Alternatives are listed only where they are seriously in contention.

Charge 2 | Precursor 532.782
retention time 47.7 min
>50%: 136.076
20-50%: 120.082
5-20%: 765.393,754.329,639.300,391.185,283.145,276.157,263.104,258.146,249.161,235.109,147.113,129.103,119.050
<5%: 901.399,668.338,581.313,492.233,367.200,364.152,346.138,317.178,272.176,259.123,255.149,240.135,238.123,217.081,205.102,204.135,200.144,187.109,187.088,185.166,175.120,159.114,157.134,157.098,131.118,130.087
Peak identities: y1 at 175.120, y5 at 581.313, y6 at 668.338, y7 at 765.393, a2 at 272.176, imm(Y) at 136.076
Best candidate: WLPSYVSGR [secure]
Molecular formula: C50H73N13O13
Calculated monoisotopic mass: 1063.5451 Da
Bonds covered: 4 of 8
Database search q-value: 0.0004
Precursor neutral mass: 1063.549 Da
Stretches of unproven order: W1-L2, Y5-G8

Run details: Experimental condition: organism: Treponema sp. T19; material: cell pellet. The proteins underwent trypsin digestion. Instrument | Q Exactive.